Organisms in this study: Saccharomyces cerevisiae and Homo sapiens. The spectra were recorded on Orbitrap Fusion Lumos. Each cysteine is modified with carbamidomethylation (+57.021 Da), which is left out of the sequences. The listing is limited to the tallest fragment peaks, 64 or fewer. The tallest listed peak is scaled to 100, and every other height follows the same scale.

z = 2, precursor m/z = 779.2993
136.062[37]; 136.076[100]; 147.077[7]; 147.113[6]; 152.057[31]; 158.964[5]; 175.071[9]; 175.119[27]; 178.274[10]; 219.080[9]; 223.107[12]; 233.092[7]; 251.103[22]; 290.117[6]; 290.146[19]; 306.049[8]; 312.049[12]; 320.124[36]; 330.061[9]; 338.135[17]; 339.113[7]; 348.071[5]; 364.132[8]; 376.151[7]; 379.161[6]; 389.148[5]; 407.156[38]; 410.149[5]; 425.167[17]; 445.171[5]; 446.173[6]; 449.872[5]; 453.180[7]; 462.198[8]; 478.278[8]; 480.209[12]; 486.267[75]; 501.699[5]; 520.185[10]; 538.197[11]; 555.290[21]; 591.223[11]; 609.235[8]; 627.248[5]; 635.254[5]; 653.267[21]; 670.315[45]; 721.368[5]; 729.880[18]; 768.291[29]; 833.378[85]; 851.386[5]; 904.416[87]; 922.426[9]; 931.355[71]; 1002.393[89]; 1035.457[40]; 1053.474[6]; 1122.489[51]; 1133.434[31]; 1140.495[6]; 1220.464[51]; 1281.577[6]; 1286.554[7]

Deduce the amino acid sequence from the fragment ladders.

The precursor m/z of 779.2993 at charge 2+ translates to a neutral mass of 1556.584 Da.

y ions, from the C-terminus, starting at water plus a proton (19.018):
y1 175.119: +156.101 = R
y2 290.146: +115.027 = D
y4 486.267: +196.121 = perhaps P + V (order unknown)
y5 653.267: +167.000 = S(+79.97)
y6 768.291: +115.024 = D
y7 931.355: +163.064 = Y
y8 1002.393: +71.038 = A
y9 1133.434: +131.041 = M
y10 1220.464: +87.030 = S
How far from the last y ion to MH+? 337.13 = a stretch of undetermined residues

b ions, from the N-terminus, starting at a proton (1.007):
b2 175.071: +174.064 = a gap consistent with S + S
b3 338.135: +163.064 = Y
b4 425.167: +87.032 = S
b6 627.248: +202.081 = perhaps A + M, or T + T (order unknown)

From these steps alone: <174.064>YSMAYDS[Phospho]<196.121>DR.

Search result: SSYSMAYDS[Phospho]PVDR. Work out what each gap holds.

174.064 = SS (calculated 174.064)
196.121 = PV (calculated 196.121)
Peptide mass: 1556.585 Da (calculated).

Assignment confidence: confident
Labelled peaks: 136.076 is Imm-Y | 147.077 is a2 | 175.071 is b2 | 175.119 is y1 | 219.080 is internal SM | 223.107 is internal SY-CO | 233.092 is internal SY-H2O | 251.103 is internal SY | 290.117 is internal SMA | 290.146 is y2 | 320.124 is b3-H2O | 338.135 is b3 | 364.132 is internal S[Phospho]PV | 407.156 is b4-H2O | 425.167 is b4 | 453.180 is internal YSMA | 486.267 is y4 | 501.699 is y8(2+) | 538.197 is b5-H2O | 555.290 is y5-H3PO4 | 609.235 is b6-H2O | 627.248 is b6 | 635.254 is y5-H2O | 653.267 is y5 | 670.315 is y6-H3PO4 | 768.291 is y6 | 833.378 is y7-H3PO4 | 904.416 is y8-H3PO4 | 931.355 is y7 | 1002.393 is y8 | 1035.457 is y9-H3PO4 | 1122.489 is y10-H3PO4 | 1133.434 is y9 | 1220.464 is y10